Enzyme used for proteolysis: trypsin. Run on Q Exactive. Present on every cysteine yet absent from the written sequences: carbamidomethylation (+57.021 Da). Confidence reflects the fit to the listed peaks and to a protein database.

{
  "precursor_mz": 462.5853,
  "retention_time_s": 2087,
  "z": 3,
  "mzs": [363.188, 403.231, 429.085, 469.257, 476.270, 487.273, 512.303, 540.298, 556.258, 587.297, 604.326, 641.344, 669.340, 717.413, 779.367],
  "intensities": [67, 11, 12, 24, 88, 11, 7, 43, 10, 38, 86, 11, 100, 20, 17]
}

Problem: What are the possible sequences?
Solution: HAIFAEIQLGMR
Reliability: almost certain

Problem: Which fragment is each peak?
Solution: y3 at 363.188; b4 at 469.257; y4 at 476.270; a5 at 512.303; b5 at 540.298; y5-17 at 587.297; y5 at 604.326; a6 at 641.344; b6 at 669.340; y6 at 717.413

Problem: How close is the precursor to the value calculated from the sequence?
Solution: Referenced to the computed m/z of 462.5835, the error is +4.0 ppm.

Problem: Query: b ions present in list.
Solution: b4, b5 and b6.

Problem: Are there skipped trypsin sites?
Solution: It has none.

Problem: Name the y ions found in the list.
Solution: y3, y4, y5 and y6.